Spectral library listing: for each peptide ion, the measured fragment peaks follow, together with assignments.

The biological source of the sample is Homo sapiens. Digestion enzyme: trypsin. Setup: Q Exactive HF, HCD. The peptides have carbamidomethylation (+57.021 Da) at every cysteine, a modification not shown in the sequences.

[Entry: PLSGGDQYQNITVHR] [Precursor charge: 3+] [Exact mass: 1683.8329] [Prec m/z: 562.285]
# Mass | I(rel) [%] | annotation
120.08 | 15.8 | 
129.10 | 77.8 | 
130.09 | 8.6 | 
133.04 | 12.0 | 
136.08 | 100.0 | imm. Y
141.10 | 8.6 | 
143.12 | 10.9 | 
145.06 | 5.2 | int SG
147.11 | 14.7 | 
155.12 | 6.4 | 
158.09 | 15.6 | y1-NH3
158.10 | 15.3 | 
159.09 | 9.9 | 
169.10 | 11.1 | 
171.08 | 5.9 | 
175.12 | 95.4 | y1
181.10 | 8.2 | 
183.15 | 42.5 | a2
184.11 | 14.9 | 
185.09 | 6.5 | 
198.12 | 5.3 | 
201.12 | 6.1 | int LS
202.08 | 6.7 | int SGG
203.12 | 28.0 | 
204.13 | 10.5 | 
209.09 | 24.1 | 
211.14 | 15.2 | b2
213.09 | 9.3 | 
226.12 | 19.3 | 
227.10 | 6.5 | 
232.14 | 8.7 | 
237.12 | 9.6 | 
240.13 | 11.6 | 
247.11 | 5.4 | 
252.14 | 5.0 | 
291.13 | 5.0 | 
295.15 | 10.5 | y2-NH3
304.16 | 12.1 | 
312.18 | 10.9 | y2
317.11 | 7.5 | int SGGD
333.19 | 6.9 | 
344.17 | 8.5 | 
374.21 | 5.1 | 
388.22 | 5.5 | 
411.25 | 12.3 | y3
434.23 | 18.7 | 
447.23 | 8.5 | 
469.24 | 5.1 | 
505.29 | 6.0 | 
512.29 | 31.4 | y4
527.25 | 10.4 | b6
544.24 | 7.1 | 
544.28 | 13.5 | 
597.30 | 8.8 | 
618.34 | 5.1 | 
625.38 | 12.8 | y5
655.31 | 7.4 | b7
671.31 | 9.6 | 
739.42 | 24.9 | y6
850.45 | 8.8 | y7-NH3
867.48 | 12.3 | y7
881.46 | 38.6 | 
1030.54 | 8.0 | y8
1179.86 | 5.5 | 
Posterior probability: 99%